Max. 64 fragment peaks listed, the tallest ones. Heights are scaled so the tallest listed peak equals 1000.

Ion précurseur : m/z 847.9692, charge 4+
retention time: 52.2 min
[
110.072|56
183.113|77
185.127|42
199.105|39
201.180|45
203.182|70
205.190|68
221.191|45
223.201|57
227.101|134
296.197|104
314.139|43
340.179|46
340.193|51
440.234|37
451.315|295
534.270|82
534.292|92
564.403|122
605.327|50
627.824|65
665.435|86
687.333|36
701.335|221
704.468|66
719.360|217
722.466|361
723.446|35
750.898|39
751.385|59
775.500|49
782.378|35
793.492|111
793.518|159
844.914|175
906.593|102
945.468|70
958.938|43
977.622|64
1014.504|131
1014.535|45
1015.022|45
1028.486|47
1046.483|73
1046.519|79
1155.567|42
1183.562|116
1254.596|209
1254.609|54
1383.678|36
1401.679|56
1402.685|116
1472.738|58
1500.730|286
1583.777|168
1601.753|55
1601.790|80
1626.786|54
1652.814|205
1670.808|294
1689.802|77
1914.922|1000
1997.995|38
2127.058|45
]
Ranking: {"(+304.21)-NDANPETHAFVTSPEIVTALAIAGTLK(+304.21)": "99%"}
Calculated mass: 3387.8499 Da | Precursor error: -0.7 ppm | Backbone bonds with an ion: 20 of 26 | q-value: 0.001 | Protein match: Aconitate hydratase, mitochondrial (ACO2, A0ABI8ADN6) | Residues: 487-513 | Protein's organism: Felis catus
Ion assignments: 110.072 -> imm H; 185.127 -> internal-AL; 227.101 -> internal-PE; 451.315 -> y1; 534.292 -> b2; 564.403 -> y2; 605.327 -> b3; 701.335 -> b10^2+; 704.468 -> y4-H2O; 719.360 -> b4; 722.466 -> y4; 775.500 -> y5-H2O; 793.492 -> y13-H2O^2+; 793.518 -> y5; 844.914 -> b13^2+; 906.593 -> y6; 945.468 -> b6; 977.622 -> y7; 1014.504 -> b16^2+; 1028.486 -> b7-H2O; 1046.519 -> b7; 1155.567 -> a8; 1183.562 -> b8; 1254.596 -> b9; 1383.678 -> b10-H2O; 1401.679 -> b10; 1472.738 -> a11; 1500.730 -> b11; 1583.777 -> b12-H2O; 1601.790 -> b12; 1670.808 -> b13-H2O; 1914.922 -> b15; 2127.058 -> b17

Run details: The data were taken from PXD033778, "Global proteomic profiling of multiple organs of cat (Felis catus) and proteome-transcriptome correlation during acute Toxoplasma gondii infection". organism=Felis catus. The sample: time: 7 days post-infection. The proteins were cleaved with trypsin. The instrument in this experiment was TripleTOF 5600.